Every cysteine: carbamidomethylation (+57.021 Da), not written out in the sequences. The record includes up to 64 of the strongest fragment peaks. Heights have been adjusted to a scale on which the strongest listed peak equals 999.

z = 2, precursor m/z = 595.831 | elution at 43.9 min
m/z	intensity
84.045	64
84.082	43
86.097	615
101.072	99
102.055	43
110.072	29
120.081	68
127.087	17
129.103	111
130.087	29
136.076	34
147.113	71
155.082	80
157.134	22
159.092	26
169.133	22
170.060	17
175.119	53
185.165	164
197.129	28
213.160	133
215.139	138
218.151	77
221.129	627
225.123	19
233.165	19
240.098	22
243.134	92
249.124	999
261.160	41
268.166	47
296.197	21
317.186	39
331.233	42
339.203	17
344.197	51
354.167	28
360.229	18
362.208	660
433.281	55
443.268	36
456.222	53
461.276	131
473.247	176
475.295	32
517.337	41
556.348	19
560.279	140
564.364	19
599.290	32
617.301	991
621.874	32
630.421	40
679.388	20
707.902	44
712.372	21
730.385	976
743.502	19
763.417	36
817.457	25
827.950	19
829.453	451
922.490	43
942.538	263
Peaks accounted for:
y1	175.119
y5	473.247
y6	560.279
y7	617.301
y8	730.385
y9	829.453
y10	942.538
b2	249.124
b3	362.208
b4	461.276
y5-NH3	456.222
y7-H2O	599.290
y8-H2O	712.372
b3-H2O	344.197
b4-H2O	443.268
b5-H2O	556.348
a2	221.129
a4	433.281
internal-PG-CO	127.087
internal-PG	155.082
internal-LV-CO	185.165
internal-LV	213.160
internal-FL-CO	233.165
internal-FL	261.160
internal-FLV	360.229
imm. L/I	86.097
imm. F	120.081
Top candidate: TFLVLGSPGGSR, firm
PTMs: none | Share of listed intensity explained: 82% | Bonds covered: 7 of 11 | From protein: Glutathione hydrolase proenzyme (ggt, A0A6L9JMZ4) | Species: Photorhabdus laumondii

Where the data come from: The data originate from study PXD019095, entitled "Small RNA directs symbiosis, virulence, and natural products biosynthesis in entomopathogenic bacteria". Sample source (organism): Photorhabdus laumondii. The sample was digested using trypsin. The measurements were made on Q Exactive.